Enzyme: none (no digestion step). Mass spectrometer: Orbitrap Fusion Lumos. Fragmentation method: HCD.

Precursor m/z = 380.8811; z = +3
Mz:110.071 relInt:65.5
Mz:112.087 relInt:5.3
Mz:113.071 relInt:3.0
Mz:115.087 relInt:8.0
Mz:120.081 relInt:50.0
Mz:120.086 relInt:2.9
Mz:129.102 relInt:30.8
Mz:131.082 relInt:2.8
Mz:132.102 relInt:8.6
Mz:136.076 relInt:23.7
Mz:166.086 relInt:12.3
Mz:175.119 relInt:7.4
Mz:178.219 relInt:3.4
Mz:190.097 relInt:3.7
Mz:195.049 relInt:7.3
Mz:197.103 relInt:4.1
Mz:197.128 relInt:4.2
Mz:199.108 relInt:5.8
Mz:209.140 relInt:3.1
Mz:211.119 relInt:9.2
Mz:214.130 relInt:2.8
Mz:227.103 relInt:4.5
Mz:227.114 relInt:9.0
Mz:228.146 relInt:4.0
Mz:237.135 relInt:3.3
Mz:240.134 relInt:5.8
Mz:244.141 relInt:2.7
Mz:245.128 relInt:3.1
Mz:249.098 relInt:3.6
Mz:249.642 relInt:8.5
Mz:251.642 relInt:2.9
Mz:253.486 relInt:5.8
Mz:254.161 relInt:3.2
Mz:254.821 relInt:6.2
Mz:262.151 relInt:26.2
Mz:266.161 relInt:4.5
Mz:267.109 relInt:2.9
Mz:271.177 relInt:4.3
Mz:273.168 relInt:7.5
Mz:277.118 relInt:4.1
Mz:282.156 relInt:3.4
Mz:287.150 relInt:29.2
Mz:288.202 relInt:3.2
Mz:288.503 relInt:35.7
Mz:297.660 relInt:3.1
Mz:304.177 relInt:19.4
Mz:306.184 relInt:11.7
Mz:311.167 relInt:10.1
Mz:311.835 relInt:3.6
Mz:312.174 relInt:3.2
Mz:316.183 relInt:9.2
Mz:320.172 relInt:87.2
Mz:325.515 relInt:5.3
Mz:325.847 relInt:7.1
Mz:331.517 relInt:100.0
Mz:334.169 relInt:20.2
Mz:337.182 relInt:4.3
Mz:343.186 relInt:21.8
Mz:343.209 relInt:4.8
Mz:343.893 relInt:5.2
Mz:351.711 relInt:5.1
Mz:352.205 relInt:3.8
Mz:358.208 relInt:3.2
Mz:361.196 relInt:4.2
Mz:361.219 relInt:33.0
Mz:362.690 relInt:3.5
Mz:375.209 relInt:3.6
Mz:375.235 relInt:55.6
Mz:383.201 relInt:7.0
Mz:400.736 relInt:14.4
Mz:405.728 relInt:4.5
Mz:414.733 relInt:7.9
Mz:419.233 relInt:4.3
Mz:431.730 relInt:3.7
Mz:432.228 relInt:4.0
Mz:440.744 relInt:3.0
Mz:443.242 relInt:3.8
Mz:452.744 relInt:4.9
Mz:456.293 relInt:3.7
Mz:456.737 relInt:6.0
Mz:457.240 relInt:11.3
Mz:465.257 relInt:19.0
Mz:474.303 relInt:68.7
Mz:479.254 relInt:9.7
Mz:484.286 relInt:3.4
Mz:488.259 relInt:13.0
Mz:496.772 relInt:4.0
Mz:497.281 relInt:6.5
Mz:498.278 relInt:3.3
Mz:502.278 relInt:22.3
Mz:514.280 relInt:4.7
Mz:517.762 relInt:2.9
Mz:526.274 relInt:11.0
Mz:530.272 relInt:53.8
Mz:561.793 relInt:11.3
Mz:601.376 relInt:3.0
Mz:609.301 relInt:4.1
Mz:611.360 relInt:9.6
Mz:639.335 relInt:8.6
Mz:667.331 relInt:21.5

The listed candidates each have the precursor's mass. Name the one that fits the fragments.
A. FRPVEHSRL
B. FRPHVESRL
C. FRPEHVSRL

Best fit: C

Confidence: 99%
Assignments: [(110.071, "immonium H"), (112.087, "immonium R-NH3"), (120.081, "immonium F"), (132.102, "y1"), (271.177, "y2-NH3"), (287.150, "b2-NH3"), (288.202, "y2"), (304.177, "b2"), (306.184, "y5++"), (334.169, "b5++"), (343.209, "int. VSR"), (358.208, "y3-NH3"), (375.209, "parent-NH3+++"), (375.235, "y3"), (383.201, "int. RPE"), (419.233, "y7++"), (456.293, "y4-H2O"), (474.303, "y4"), (497.281, "y8++"), (502.278, "a4"), (530.272, "b4"), (611.360, "y5"), (639.335, "a5"), (667.331, "b5")]